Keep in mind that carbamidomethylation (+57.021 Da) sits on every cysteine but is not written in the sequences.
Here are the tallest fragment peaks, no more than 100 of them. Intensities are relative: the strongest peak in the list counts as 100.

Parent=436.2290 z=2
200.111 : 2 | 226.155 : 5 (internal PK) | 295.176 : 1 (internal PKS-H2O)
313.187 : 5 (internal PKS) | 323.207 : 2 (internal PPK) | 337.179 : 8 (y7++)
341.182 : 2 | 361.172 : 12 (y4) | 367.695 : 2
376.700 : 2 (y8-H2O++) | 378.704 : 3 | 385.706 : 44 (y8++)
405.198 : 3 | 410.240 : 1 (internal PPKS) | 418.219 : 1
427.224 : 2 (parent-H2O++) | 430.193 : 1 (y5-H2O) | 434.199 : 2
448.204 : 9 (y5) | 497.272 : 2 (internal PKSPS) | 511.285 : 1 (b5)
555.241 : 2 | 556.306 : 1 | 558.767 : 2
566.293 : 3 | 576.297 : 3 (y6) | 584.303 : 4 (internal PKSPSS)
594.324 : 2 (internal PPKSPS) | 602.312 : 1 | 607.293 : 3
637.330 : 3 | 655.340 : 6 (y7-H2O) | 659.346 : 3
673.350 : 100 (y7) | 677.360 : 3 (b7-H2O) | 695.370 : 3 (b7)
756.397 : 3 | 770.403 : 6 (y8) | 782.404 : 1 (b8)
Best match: TPPKSPSSA
Conf.: 0.99
Modifications: none | Intensity explained: 86% | Backbone bonds with an ion: 7 of 8 | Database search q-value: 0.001 | Source protein: Microtubule-associated protein tau (MAPT, P10636) | Organism: Homo sapiens | Cleavage: one end was not made by the enzyme | Order taken from the database: P6-S7

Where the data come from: Sample origin: Homo sapiens. Experimental condition: material: recombinant tau protein; treatment: GSK3β in vitro phosphorylation; tau isoform: 2N4R. Proteolysis: trypsin. Measured on Orbitrap Exploris 480 (HCD).